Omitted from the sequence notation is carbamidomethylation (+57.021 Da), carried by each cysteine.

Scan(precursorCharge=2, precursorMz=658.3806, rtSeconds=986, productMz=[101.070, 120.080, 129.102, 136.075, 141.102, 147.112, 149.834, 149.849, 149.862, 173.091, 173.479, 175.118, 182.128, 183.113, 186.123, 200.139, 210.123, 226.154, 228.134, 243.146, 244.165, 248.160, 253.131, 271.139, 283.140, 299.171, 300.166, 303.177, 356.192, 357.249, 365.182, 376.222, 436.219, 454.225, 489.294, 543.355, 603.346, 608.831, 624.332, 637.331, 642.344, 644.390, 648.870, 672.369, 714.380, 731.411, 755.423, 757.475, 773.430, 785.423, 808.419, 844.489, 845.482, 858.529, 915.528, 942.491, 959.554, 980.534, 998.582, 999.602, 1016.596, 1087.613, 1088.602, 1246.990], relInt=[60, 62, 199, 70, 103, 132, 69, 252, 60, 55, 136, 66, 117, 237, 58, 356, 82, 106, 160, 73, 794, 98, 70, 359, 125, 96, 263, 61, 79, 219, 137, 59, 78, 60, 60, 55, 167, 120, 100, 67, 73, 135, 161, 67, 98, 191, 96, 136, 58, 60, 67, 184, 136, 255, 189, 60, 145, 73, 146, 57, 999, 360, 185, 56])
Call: GK(gg)GTTITSVLPK
Reliability: 99%
Alternative assignments: nothing close
Theoretical neutral mass: 1314.7507 Da
Explained intensity: 39%
Bonds covered: 8 of 11
Source protein: Carbamoyl-phosphate synthase [ammonia], mitochondrial (Cps1, Q8C196)
Protein's organism: Mus musculus
Neutral mass: 1314.747 Da
Annotation:
* 129.102 = y1-H2O
* 147.112 = y1
* 226.154 = y2-H2O
* 244.165 = y2
* 283.140 = b2-NH3
* 300.166 = b2
* 357.249 = y3
* 543.355 = y5
* 644.390 = y6
* 672.369 = b6
* 757.475 = y7
* 858.529 = y8
* 942.491 = b9-NH3
* 998.582 = y10-H2O
* 1016.596 = y10

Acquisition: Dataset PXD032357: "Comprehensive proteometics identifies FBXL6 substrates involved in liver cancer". Sample origin: Mus musculus. Sample details: material: liver tissue; health: tumour-adjacent tissue. Digestion: trypsin. Spectra were recorded on Orbitrap Fusion using HCD fragmentation.